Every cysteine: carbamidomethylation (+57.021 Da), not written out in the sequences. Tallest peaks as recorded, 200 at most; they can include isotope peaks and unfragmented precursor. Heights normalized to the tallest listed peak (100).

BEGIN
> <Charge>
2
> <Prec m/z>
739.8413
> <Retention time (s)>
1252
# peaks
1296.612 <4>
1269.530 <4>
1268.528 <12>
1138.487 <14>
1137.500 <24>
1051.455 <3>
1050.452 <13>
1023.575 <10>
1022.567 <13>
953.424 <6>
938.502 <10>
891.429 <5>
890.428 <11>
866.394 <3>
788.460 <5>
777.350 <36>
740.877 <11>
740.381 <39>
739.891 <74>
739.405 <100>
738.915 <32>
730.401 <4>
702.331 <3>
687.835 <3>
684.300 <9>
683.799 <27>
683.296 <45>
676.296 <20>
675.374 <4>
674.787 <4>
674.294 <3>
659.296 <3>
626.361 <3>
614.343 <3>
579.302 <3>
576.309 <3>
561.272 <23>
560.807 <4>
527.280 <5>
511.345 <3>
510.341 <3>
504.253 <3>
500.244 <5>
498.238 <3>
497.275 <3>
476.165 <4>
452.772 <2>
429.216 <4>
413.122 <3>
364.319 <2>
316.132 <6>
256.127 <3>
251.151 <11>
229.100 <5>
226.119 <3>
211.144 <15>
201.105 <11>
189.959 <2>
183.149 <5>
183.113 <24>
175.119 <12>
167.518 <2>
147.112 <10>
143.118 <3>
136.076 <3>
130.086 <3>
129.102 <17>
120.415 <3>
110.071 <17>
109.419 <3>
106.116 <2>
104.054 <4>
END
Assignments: y1 175.119; y5 504.253; y6 561.272; y7 676.296; y8 777.350; y9 890.428; y10 1050.452; y11 1137.500; y12 1268.528; y13^2 683.296; b2 211.144; b4 429.216; b6 702.331; y13-18^2 674.294; y13-17^2 674.787; a2 183.149; PM-28 internal 201.105; PM internal 229.100; PMS internal 316.132; PMSC internal 476.165; immonium M 104.054; y13^2 isotope 683.799; y13^2 2nd isotope 684.300; y9 isotope 891.429; y10 isotope 1051.455; y12 isotope 1269.530
Suggested sequence: IPMSCITN[Deamidated]GSGANR
Chance of being right: 0.99
Modified residues: deamidation on N8 | Theoretical neutral mass: 1477.6653 Da | Error: +1.8 ppm | Explained intensity: 39% | Protein: Echinoderm microtubule-associated protein-like 4 (EML4, Q9HC35) | Organism: Homo sapiens | Neutral mass: 1477.668 Da | Order not fixed by the main ion series: S10-N13

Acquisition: Taxon: Homo sapiens. The sample: run type: fraction series; strain: Hep3B; material: cells; health: hepatocellular carcinoma; method: Q Exactive, data-dependent LC-MS/MS; fraction: fraction 5. The fragmentation method was HCD.